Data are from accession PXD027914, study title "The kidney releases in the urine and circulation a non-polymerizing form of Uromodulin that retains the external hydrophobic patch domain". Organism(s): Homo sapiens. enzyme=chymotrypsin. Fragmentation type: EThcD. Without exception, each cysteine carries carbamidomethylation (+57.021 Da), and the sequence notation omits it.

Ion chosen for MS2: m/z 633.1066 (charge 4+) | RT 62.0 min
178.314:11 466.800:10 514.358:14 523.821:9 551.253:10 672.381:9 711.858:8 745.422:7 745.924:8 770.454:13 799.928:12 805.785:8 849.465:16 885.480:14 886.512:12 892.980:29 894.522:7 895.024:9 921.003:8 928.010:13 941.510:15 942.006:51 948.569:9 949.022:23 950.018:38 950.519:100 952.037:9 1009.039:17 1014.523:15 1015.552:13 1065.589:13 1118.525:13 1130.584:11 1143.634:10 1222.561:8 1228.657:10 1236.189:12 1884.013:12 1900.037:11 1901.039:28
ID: RARLLPHANEVSQKIGDNLREL (probable, 90%)
Formula: C108H185N37O33; Monoisotopic mass: 2528.3936 Da; Precursor mass error: +1.5 ppm; Share of listed intensity explained: 12%; Bonds covered: 7 of 21; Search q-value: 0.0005; Source protein: Apolipoprotein A-IV (APOA4, P06727); Taxon: Homo sapiens
Matched peaks:
514.358 c4
466.800 c8++
952.037 c17++
895.024 c16++ M+1
523.821 c9++
805.785 c21+++
745.924 c13++ M+1
745.422 c13++
894.522 c16++